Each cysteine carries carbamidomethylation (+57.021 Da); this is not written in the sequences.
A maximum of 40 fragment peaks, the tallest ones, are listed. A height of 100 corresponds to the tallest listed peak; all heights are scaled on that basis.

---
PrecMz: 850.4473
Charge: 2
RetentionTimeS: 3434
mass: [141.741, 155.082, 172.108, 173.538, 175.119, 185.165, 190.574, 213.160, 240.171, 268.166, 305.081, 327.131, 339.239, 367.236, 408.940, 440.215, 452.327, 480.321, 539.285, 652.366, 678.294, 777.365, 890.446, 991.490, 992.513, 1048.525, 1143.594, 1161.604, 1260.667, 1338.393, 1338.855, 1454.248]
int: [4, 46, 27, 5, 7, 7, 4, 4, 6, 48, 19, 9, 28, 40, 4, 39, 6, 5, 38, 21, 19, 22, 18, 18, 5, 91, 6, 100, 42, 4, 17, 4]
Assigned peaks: {"int PG": 155.082, "y1": 175.119, "int LV-CO": 185.165, "int LV": 213.160, "int PGL": 268.166, "b4": 327.131, "int PGLV": 367.236, "b5": 440.215, "int PGLVL": 480.321, "b6": 539.285, "b7": 652.366, "y5": 678.294, "y6": 777.365, "y7": 890.446, "y8": 991.490, "y9": 1048.525, "y10-H2O": 1143.594, "y10": 1161.604, "y11": 1260.667}
Interpretation: GDPGLVLGTLVCQTNR 99%
Molecular formula: C71H122N22O24S | Calculated mass: 1698.8723 Da | Cleavages seen: 9 of 15 | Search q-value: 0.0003 | From protein: N-acetyltransferase domain-containing protein (SMACR_01558, A0A8S9A1J8) | Order not fixed by the main ion series: G1-G4, C12-N15

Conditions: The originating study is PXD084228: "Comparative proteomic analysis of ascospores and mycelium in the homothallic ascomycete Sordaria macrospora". Sample species: Sordaria macrospora. The sample: genotype: wild type; medium: SWG medium. The protease here was trypsin. Acquisition: HCD on Q Exactive HF.